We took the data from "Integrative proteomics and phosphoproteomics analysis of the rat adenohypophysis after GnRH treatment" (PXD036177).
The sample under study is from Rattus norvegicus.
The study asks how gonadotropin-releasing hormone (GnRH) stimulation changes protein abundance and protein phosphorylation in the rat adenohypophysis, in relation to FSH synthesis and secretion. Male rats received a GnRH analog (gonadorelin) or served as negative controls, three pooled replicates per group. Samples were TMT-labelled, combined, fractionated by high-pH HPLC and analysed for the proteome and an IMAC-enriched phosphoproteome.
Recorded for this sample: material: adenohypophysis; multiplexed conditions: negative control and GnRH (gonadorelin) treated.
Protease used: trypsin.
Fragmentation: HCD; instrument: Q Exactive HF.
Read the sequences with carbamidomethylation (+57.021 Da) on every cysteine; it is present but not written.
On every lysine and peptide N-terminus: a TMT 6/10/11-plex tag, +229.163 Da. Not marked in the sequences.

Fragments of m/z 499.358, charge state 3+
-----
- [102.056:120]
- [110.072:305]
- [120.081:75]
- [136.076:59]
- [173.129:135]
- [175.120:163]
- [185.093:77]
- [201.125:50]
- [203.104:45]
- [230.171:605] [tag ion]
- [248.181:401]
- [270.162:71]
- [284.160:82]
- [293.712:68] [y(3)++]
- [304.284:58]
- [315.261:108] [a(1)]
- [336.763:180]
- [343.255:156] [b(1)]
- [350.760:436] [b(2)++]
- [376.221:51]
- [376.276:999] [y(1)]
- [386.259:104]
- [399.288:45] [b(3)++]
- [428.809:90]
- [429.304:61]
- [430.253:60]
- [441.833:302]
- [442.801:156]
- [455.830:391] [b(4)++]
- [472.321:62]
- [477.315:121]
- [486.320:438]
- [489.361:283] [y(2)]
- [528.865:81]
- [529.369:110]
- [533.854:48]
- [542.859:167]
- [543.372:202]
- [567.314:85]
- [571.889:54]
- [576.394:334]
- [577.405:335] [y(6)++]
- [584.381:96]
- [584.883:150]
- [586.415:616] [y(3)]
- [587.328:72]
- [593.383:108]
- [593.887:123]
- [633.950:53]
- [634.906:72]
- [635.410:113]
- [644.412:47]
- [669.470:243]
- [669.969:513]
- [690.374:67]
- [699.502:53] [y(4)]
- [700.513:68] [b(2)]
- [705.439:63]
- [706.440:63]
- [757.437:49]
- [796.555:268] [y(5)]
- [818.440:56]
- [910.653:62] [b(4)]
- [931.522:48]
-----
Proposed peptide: IKPLPIK, moderate; alternatively LKPIPLK, very weak
Leucine and isoleucine cannot be told apart here.
Precursor neutral mass: 1495.052 Da